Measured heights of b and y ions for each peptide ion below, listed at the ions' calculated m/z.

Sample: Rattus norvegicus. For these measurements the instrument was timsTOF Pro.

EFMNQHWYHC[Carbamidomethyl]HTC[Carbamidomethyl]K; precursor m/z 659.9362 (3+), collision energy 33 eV
-----
277.118 -> I=37 (b2)
408.159 -> I=81 (b3)
421.673 -> I=45 (y6++)
503.205 -> I=83 (y7++)
545.250 -> I=70 (y4)
596.245 -> I=83 (y8++)
637.264 -> I=64 (b9++)
650.260 -> I=9 (b5)
664.774 -> I=82 (y9++)
705.281 -> I=75 (y5)
785.809 -> I=82 (b11++)
785.825 -> I=45 (y11++)
787.319 -> I=71 (b6)
842.340 -> I=19 (y6)
851.345 -> I=85 (y12++)
916.348 -> I=100 (b13++)
1005.403 -> I=68 (y7)
1328.541 -> I=9 (y9)
-----

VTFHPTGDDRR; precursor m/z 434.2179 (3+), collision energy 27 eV
-----
331.220 -> I=41 (y2)
408.702 -> I=100 (y7++)
428.203 -> I=58 (b8++)
446.247 -> I=19 (y3)
477.231 -> I=40 (y8++)
485.251 -> I=35 (b4)
550.765 -> I=48 (y9++)
561.274 -> I=25 (y4)
601.289 -> I=63 (y10++)
618.295 -> I=20 (y5)
719.343 -> I=13 (y6)
816.396 -> I=16 (y7)
855.400 -> I=23 (b8)
953.455 -> I=11 (y8)
-----

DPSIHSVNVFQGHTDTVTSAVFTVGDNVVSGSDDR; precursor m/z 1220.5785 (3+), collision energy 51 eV
-----
290.146 -> I=32 (y2)
636.258 -> I=84 (y6)
735.327 -> I=26 (y7)
817.882 -> I=95 (b15++)
1047.498 -> I=79 (b20++)
1097.032 -> I=74 (b21++)
1121.527 -> I=57 (y22++)
1218.567 -> I=77 (y24++)
1219.555 -> I=70 (y12)
1221.090 -> I=100 (b23++)
1463.204 -> I=54 (b28++)
1624.266 -> I=51 (y31++)
-----

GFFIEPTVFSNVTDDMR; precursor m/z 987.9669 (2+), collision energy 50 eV
-----
205.097 -> I=41 (b2)
306.159 -> I=69 (y2)
352.166 -> I=100 (b3)
421.186 -> I=76 (y3)
465.250 -> I=56 (b4)
536.213 -> I=56 (y4)
594.292 -> I=61 (b5)
637.261 -> I=45 (y5)
691.345 -> I=46 (b6)
736.329 -> I=40 (y6)
792.393 -> I=32 (b7)
850.372 -> I=61 (y7)
891.461 -> I=18 (b8)
937.404 -> I=16 (y8)
1038.530 -> I=46 (b9)
1084.473 -> I=66 (y9)
1183.541 -> I=9 (y10)
1284.589 -> I=32 (y11)
1381.642 -> I=43 (y12)
1510.684 -> I=39 (y13)
-----

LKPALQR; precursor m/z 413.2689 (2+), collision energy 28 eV
-----
303.178 -> I=29 (y2)
416.262 -> I=41 (y3)
487.299 -> I=35 (y4)
584.352 -> I=100 (y5)
712.446 -> I=19 (y6)
-----

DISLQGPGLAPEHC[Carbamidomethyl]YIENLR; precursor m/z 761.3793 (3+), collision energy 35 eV
-----
316.150 -> I=74 (b3)
429.234 -> I=55 (b4)
531.289 -> I=53 (y4)
557.293 -> I=36 (b5)
614.314 -> I=50 (b6)
617.288 -> I=52 (y9++)
644.373 -> I=63 (y5)
665.814 -> I=55 (y10++)
701.333 -> I=39 (y11++)
768.389 -> I=24 (b8)
786.385 -> I=51 (y13++)
807.436 -> I=67 (y6)
834.912 -> I=56 (y14++)
863.422 -> I=100 (y15++)
881.473 -> I=29 (b9)
927.452 -> I=57 (y16++)
983.994 -> I=45 (y17++)
1027.510 -> I=74 (y18++)
1104.526 -> I=30 (y8)
1330.621 -> I=13 (y10)
-----

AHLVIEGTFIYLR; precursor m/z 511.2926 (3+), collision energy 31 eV
-----
288.203 -> I=77 (y2)
322.187 -> I=63 (b3)
411.229 -> I=88 (b8++)
451.266 -> I=33 (y3)
564.350 -> I=100 (y4)
663.382 -> I=32 (b6)
711.419 -> I=57 (y5)
812.466 -> I=36 (y6)
821.452 -> I=45 (b8)
869.488 -> I=57 (y7)
-----

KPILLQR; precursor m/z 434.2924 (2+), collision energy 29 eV
-----
339.239 -> I=39 (b3)
416.262 -> I=43 (y3)
452.323 -> I=13 (b4)
529.346 -> I=34 (y4)
642.430 -> I=21 (y5)
739.482 -> I=100 (y6)
-----

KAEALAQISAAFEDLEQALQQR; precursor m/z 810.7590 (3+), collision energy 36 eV
-----
303.178 -> I=68 (y2)
431.236 -> I=100 (y3)
513.303 -> I=9 (b5)
544.320 -> I=41 (y4)
584.340 -> I=84 (b6)
601.332 -> I=64 (b12++)
615.357 -> I=74 (y5)
712.399 -> I=44 (b7)
723.367 -> I=44 (b14++)
724.362 -> I=67 (y12++)
743.416 -> I=89 (y6)
779.909 -> I=90 (b15++)
803.397 -> I=49 (y14++)
825.483 -> I=45 (b8)
872.458 -> I=62 (y7)
908.460 -> I=70 (b17++)
943.978 -> I=62 (b18++)
985.543 -> I=79 (y8)
1100.569 -> I=46 (y9)
1229.612 -> I=37 (y10)
1445.727 -> I=21 (b14)
1447.718 -> I=28 (y12)
-----